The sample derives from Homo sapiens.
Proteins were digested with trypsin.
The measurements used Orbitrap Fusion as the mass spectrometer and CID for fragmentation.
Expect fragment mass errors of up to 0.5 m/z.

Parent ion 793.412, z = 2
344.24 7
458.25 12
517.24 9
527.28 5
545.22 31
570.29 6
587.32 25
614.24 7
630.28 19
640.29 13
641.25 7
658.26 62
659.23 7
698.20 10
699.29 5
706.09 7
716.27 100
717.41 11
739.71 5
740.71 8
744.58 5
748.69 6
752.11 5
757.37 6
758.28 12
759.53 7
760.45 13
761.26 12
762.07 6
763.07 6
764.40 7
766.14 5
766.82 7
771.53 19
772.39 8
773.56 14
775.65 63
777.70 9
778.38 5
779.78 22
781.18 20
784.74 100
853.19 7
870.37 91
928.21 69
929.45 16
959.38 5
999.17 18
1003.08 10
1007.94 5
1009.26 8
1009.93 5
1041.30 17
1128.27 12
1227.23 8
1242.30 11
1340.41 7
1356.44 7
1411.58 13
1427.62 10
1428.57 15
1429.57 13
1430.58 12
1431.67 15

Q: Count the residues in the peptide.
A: It has 12 residues.

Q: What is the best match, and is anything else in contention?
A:
#1 [TMT6plex]-NNSLPDENNIAR	almost certain

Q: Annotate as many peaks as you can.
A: y5 (587.32) | y6 (716.27) | y8 (928.21) | y9 (1041.30) | y10 (1128.27) | y11 (1242.30) | b1 (344.24) | b2 (458.25) | b3 (545.22) | b4 (658.26) | b6 (870.37) | b7 (999.17) | b9 (1227.23) | b10 (1340.41) | b11 (1411.58) | y5-NH3 (570.29) | y6-H2O (698.20) | b3-H2O (527.28) | b4-H2O (640.29) | b6-NH3 (853.19) | a3 (517.24) | a4 (630.28) | p-H2O++ (784.74) | b4 isotope (659.23) | y6 isotope (717.41)

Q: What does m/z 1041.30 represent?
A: Ion y9 is the peak at m/z 1041.30: the last 9 residues (LPDENNIAR), charge 1+.

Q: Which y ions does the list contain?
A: y5, y6, y8, y9, y10 and y11.

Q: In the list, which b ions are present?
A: b1, b2, b3, b4, b6, b7, b9, b10 and b11.